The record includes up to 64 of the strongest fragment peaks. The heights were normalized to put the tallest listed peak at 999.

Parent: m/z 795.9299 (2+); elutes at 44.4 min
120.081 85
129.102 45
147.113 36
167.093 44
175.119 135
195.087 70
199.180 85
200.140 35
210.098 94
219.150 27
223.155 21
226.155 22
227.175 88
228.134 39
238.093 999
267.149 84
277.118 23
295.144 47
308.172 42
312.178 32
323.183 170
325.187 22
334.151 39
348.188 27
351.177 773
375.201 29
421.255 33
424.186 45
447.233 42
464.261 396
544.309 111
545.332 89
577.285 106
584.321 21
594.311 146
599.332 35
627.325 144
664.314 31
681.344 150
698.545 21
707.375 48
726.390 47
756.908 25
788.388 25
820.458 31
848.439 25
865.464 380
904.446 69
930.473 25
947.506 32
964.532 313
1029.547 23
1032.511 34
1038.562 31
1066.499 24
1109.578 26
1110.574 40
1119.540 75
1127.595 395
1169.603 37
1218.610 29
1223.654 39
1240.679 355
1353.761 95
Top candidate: [Carbamyl]-GHLLYVALSPGQHR
ID confidence: 99%
Modifications: carbamylation on the N-terminus; Molecular formula: C71H111N23O19; Monoisotopic mass: 1589.8427 Da; Intensity explained: 77%; Species: Homo sapiens; Precursor neutral mass: 1589.845 Da
Annotation: b2+ at 238.093, b3+ at 351.177, b4+ at 464.261, y10+ at 1127.595, y8+ at 865.464, y11+ at 1240.679, y9+ at 964.532, a3+ at 323.183, y6+ at 681.344, y5+ at 594.311, b5+ at 627.325, y1+ at 175.119, y5-NH3+ at 577.285, y12+ at 1353.761, a2+ at 210.098, internal LL at 227.175, internal LL-CO at 199.180, b6+ at 726.390, y10-NH3+ at 1110.574, y11-NH3+ at 1223.654, a5+ at 599.332, y9-NH3+ at 947.506, y2+ at 312.178, y6-NH3+ at 664.314, y10-H2O+ at 1109.578, y8-NH3+ at 848.439

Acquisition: The sample was obtained from Homo sapiens. Experimental condition: clinical group: histologically normal; time: adult; material: monocytes; extract: basic reversed-phase peptide fractionation; method: basic reversed-phase fractionation, LTQ Orbitrap Elite; fraction: 05. The proteins had been digested by trypsin. Ion dissociation was performed by HCD.